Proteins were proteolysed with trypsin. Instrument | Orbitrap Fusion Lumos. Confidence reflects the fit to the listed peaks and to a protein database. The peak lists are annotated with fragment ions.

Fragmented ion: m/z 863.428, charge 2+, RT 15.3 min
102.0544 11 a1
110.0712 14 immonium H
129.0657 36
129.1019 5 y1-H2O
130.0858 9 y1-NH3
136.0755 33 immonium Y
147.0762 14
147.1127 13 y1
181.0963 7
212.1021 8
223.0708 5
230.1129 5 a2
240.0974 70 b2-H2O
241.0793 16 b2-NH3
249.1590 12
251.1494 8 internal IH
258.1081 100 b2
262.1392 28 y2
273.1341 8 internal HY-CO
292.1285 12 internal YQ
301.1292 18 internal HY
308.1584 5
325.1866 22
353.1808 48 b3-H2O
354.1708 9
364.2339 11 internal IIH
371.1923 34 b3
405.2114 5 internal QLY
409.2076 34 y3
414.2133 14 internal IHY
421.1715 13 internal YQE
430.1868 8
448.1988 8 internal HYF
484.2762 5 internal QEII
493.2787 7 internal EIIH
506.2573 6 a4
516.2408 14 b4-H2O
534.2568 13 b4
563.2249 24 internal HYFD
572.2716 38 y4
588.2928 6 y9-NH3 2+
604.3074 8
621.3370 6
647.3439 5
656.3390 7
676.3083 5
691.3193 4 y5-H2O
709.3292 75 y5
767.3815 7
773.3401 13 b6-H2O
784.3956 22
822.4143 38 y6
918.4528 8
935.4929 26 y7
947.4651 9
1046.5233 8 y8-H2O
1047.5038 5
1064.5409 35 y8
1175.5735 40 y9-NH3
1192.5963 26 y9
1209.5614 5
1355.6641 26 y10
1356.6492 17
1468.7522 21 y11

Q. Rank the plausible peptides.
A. EQLYQEIIHYFDK
Certainty: confident
Not ruled out: -

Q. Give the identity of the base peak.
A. m/z: 258.1081 | Ion: b2 | Description: the first 2 residues (EQ), charge 1+

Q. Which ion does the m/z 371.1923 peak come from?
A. The ion at m/z 371.1923 is b3, corresponding to the first 3 residues (EQL), charge 1+.

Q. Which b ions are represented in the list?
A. b2, b3 and b4.